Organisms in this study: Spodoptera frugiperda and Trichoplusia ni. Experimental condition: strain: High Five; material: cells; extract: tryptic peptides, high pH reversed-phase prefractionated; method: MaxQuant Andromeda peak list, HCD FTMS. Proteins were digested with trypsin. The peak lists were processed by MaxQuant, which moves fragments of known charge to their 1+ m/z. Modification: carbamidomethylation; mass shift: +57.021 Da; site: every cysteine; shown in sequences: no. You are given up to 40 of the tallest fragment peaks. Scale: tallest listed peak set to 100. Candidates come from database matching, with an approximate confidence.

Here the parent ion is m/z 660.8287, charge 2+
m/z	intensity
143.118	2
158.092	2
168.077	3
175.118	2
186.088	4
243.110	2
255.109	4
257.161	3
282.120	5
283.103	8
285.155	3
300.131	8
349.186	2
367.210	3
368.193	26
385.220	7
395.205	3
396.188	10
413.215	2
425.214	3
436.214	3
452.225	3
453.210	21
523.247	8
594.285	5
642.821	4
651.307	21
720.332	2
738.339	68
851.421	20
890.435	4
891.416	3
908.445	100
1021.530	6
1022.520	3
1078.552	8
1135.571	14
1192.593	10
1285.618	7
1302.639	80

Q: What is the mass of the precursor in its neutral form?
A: Taking the proton mass 1.00728 off the m/z and then multiplying by 2 gives 1319.643 Da.

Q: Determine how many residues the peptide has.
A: 15 amino acid residues.

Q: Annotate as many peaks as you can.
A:
175.12: y1
349.19: y3
436.21: y4
523.25: y5
594.29: y6
651.31: y7
738.34: y8
851.42: y9
908.45: y10
1021.53: y11
1078.55: y12
1135.57: y13
1192.59: y14
186.09: b2
243.11: b3
300.13: b4
413.22: b5
720.33: y8-H2O
890.44: y10-H2O
891.42: y10-NH3
168.08: b2-H2O
282.12: b4-H2O
283.10: b4-NH3
395.21: b5-H2O
396.19: b5-NH3
452.23: b6-H2O
453.21: b6-NH3
158.09: a2
385.22: a5
285.16: int(GGGI)

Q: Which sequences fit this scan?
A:
- QGGGIGLSGASSSSR: 0.99

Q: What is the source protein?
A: LOW QUALITY PROTEIN: myosin heavy chain, non-muscle (LOC118264677, A0A9R0E7Q1, Spodoptera frugiperda), residues 1931 to 1945 (other genes whose proteins hold it: 2).

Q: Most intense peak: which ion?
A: Identity of m/z 908.445: y10 - the last 10 residues (GLSGASSSSR), charge 1+.

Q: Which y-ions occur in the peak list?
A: y1, y3, y4, y5, y6, y7, y8, y9, y10, y11, y12, y13 and y14.